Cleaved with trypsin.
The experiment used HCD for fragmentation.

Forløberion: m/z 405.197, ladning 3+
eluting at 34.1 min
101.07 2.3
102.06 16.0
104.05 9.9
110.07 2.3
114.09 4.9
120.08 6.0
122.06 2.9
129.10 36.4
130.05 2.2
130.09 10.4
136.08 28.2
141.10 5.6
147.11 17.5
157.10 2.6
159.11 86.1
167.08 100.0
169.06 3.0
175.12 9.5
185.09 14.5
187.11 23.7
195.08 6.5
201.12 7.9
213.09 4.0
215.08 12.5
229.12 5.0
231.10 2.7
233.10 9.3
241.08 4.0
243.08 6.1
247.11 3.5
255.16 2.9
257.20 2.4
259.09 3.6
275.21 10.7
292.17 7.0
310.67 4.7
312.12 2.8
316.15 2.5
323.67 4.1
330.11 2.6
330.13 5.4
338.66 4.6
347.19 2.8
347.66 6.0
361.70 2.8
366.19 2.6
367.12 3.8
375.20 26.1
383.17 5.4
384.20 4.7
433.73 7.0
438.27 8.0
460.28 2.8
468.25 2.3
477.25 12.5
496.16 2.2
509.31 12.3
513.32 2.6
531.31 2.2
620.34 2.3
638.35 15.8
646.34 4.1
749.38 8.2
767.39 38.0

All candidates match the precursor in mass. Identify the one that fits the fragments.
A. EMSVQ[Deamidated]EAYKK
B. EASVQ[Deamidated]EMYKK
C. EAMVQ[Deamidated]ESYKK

EMSVQ[Deamidated]EAYKK, option A. Matched b and y ions by option: 10 for A, 3 for B and 3 for C.

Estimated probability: 0.99
Fragment matches:
  767.39 y6
  129.10 y1-18
  136.08 imm Y
  375.20 y6-18^2+
  147.11 y1
  102.06 a1
  638.35 y5
  477.25 y8^2+
  509.31 y4
  275.21 y2
  130.09 y1-17
  104.05 imm M
  233.10 a2
  749.38 y6-18
  438.27 y3
  433.73 y7^2+
  243.08 b2-18
  330.13 Q[Deamidated]EA internal
  384.20 y6^2+
  310.67 y5-18^2+
  255.16 y4^2+
  312.12 Q[Deamidated]EA-18 internal
  330.11 b3-18
  316.15 SVQ[Deamidated] internal
  257.20 y2-18
  620.34 y5-18
  468.25 y8-18^2+